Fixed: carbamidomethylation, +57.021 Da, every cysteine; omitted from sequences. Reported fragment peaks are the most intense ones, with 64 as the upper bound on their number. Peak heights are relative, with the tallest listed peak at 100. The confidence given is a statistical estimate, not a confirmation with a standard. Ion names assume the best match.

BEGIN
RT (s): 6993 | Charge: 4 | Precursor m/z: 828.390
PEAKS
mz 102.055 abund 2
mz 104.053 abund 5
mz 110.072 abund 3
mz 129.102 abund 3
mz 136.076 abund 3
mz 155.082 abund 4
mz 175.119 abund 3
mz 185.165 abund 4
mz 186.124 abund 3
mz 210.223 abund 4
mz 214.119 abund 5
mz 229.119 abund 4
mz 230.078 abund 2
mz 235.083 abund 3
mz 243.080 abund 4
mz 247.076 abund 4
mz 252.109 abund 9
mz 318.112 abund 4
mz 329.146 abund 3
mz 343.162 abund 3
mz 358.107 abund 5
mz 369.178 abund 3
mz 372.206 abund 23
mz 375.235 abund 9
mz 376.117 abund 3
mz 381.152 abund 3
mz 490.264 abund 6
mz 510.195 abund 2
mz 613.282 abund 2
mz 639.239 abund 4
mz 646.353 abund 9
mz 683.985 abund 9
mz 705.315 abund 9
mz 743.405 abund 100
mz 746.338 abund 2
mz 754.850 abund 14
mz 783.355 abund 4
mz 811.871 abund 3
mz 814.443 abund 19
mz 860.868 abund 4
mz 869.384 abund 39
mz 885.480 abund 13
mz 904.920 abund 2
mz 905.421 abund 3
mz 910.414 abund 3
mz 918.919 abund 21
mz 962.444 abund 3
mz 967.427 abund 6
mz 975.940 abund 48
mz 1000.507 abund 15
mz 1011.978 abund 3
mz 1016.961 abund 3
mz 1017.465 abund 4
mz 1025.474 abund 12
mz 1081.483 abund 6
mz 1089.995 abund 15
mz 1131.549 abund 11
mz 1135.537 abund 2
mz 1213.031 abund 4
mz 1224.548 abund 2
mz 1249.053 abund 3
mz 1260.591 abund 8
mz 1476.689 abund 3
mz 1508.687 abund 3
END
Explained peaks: {"immonium E": 102.055, "immonium M": 104.053, "immonium H": 110.072, "int. PG": 155.082, "y1": 175.119, "int. VN-CO": 186.124, "int. VN": 214.119, "int. VE": 229.119, "int. GGD": 230.078, "b2-NH3": 235.083, "int. MD": 247.076, "b2": 252.109, "int. MDA": 318.112, "int. DVN": 329.146, "int. NVE": 343.162, "int. EMD-H2O": 358.107, "int. PGVD": 369.178, "y7 2+": 372.206, "y3": 375.235, "int. EMD": 376.117, "b3": 381.152, "y4": 490.264, "b4": 510.195, "b5": 639.239, "y6": 646.353, "b19 3+": 683.985, "b12 2+": 705.315, "y7": 743.405, "b13-NH3 2+": 746.338, "b13 2+": 754.850, "b14 2+": 783.355, "b15 2+": 811.871, "y8": 814.443, "b16-NH3 2+": 860.868, "b16 2+": 869.384, "y9": 885.480, "b17-NH3 2+": 910.414, "b17 2+": 918.919, "b18-NH3 2+": 967.427, "b18 2+": 975.940, "y10": 1000.507, "b19-NH3 2+": 1016.961, "b19-NH3 2+ isotope": 1017.465, "b19 2+": 1025.474, "b20-NH3 2+": 1081.483, "b20 2+": 1089.995, "y11": 1131.549, "b22 2+": 1213.031, "b10": 1224.548, "y12": 1260.591, "b13": 1508.687}
Ranking:
1. NHEEEMNALRGQVGGDVNVEMDAAPGVDLSR via the M+1 peak	0.90
Bond coverage: 22 of 30
Order not shown by the fragments: N1-H2, M6-R10, G11-Q12, G26-V27, L29-S30

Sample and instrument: The biological material was derived from Homo sapiens. Sample details: material: stimulated saliva; extract: LysC and trypsin digest; method: nano-LC C18 reversed phase, Q Exactive HF, top12 DDA HCD. Protein digestion was performed with trypsin. The fragments were produced by HCD.